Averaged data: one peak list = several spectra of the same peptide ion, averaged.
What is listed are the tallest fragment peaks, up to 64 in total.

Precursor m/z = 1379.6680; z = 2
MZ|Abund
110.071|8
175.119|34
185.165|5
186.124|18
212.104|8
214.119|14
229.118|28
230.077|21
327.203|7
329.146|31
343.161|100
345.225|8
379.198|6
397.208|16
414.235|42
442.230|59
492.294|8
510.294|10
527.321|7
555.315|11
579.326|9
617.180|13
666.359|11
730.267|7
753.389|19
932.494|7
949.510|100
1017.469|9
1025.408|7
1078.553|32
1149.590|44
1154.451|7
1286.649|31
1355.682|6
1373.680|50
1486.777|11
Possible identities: {"IDNVLVCPNSNCISHAEPVSSSFAVR": "99%"}
Modifications: none | Formula: C117H188N34O39S2 | Explained intensity: 91% | Backbone bonds with an ion: 16 of 25 | Source protein: Aspartate carbamoyltransferase regulatory chain (pyrI, P0A7F3) | Location: 103-128 | Protein's organism: Escherichia coli
Fragment annotation: y(1) (175.119), y(3) (345.225), y(4) (492.294), y(5) (579.326), y(6) (666.359), y(7) (753.389), y(9) (949.510), y(10) (1078.553), y(11) (1149.590), y(12) (1286.649), y(13) (1373.680), y(14) (1486.777), b(2) (229.118), b(3) (343.161), b(4) (442.230), b(5) (555.315), y(13)-H2O (1355.682), a(4) (414.235), a(5) (527.321), int(NV-CO) (186.124), int(PN) (212.104), int(NV) (214.119), int(DN) (230.077), int(NVL) (327.203), int(DNV) (329.146), int(AEPV) (397.208), immonium H (110.071)

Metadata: Material from Escherichia coli was analysed. Ion dissociation was performed by HCD.